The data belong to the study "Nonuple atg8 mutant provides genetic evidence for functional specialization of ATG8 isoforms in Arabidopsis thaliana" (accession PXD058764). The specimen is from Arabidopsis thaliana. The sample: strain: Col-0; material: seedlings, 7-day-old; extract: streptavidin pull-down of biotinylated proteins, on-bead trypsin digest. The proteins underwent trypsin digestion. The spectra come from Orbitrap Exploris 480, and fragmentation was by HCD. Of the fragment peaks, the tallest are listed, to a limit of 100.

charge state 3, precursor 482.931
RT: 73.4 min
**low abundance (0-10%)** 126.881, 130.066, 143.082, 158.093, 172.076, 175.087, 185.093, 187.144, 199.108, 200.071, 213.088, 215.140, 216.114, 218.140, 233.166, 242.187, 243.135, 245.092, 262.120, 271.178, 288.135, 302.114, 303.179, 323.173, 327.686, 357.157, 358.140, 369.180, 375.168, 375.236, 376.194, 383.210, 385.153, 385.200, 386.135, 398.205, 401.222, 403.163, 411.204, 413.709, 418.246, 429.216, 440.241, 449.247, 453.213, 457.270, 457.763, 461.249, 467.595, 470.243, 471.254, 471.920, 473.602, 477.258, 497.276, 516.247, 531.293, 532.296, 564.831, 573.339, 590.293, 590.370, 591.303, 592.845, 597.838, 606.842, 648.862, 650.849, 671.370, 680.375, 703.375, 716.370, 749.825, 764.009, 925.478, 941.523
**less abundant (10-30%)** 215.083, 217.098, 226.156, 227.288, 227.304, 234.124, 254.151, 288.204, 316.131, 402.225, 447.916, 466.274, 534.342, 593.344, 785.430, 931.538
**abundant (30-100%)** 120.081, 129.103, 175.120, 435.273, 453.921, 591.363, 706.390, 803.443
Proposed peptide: unknown
Observed mass: 1445.771 Da